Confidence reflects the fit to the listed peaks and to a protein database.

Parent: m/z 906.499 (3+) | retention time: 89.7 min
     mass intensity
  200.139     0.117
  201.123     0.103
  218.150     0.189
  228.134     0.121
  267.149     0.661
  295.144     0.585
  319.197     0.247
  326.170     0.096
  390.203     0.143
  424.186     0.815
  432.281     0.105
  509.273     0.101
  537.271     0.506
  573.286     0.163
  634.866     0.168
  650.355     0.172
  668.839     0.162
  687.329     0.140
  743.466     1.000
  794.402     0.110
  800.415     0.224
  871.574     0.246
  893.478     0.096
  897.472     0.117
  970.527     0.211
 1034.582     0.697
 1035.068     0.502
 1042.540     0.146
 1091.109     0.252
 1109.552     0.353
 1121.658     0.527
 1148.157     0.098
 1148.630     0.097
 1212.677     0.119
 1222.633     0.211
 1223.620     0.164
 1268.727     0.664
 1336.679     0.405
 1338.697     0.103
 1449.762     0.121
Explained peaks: 218.150: y2 +AK, 319.197: y3 +T, 432.281: y4 +L, 743.466: y7 +PTL, 1121.658: y10 +SYK, 1268.727: y11 +F, 634.866: y11^2, 970.527: y17^2, 1091.109: y19^2 +IK, 295.144: b2 +FF, 424.186: b3 +E, 537.271: b4 +L, 650.355: b5 +I, 893.478: b7 +KD, 1109.552: b9 +TD, 1222.633: b10 +I, 1336.679: b11 +N, 668.839: b11^2, 1449.762: b12 +I, 200.139: y2-18, 201.123: y2-17, 267.149: a2, 509.273: a4, 228.134: int(IN), 390.203: int(FEL)
First choice: FFELIKDTDINIFSYKPTLLTAK, 0.99
PTMs: none | Bond coverage: 15 of 22 | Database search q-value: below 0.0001 | From protein: Cap-specific mRNA (nucleoside-2'-O-)-methyltransferase 1 (Cmtr1, Q9DBC3) | Neutral mass: 2716.475 Da | Stretches of unproven order: T8-D9, S14-K16, P17-L19, A22-K23

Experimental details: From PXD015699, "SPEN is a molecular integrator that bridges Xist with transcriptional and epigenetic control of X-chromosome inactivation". Organism of origin: Mus musculus. Sample details: material: nuclear extract; extract: GFP-trap immunoprecipitate. Digest: trypsin. Fragmentation was carried out by HCD, with Q Exactive HF-X as the instrument.